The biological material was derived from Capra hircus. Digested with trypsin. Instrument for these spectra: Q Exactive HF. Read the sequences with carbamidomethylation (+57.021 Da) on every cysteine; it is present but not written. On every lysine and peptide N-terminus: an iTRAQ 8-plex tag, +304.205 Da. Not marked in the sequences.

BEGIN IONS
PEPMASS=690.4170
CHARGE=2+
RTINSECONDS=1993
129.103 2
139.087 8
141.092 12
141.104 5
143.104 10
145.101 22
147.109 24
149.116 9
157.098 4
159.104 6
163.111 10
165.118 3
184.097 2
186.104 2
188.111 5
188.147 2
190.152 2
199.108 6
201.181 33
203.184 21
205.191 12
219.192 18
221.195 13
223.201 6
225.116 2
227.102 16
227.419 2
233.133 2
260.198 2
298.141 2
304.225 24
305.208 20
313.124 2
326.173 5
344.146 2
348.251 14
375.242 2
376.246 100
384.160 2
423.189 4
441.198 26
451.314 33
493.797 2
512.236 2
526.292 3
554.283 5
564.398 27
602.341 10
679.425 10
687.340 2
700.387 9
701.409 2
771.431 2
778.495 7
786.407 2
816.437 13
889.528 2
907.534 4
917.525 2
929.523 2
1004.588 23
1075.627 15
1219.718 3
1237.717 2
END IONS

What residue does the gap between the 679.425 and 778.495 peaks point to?
It works out to 99.070, which fits valine (V) (residue mass 99.068).

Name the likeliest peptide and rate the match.
APEVDIK [99%]

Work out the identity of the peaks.
m/z 305.208: whole tag
m/z 344.146: int. EVD
m/z 348.251: a1
m/z 376.246: b1
m/z 441.198: int. PEVD
m/z 451.314: y1
m/z 493.797: y6-H2O++
m/z 564.398: y2
m/z 602.341: b3
m/z 679.425: y3
m/z 701.409: b4
m/z 778.495: y4
m/z 816.437: b5
m/z 889.528: y5-H2O
m/z 907.534: y5
m/z 929.523: b6
m/z 1004.588: y6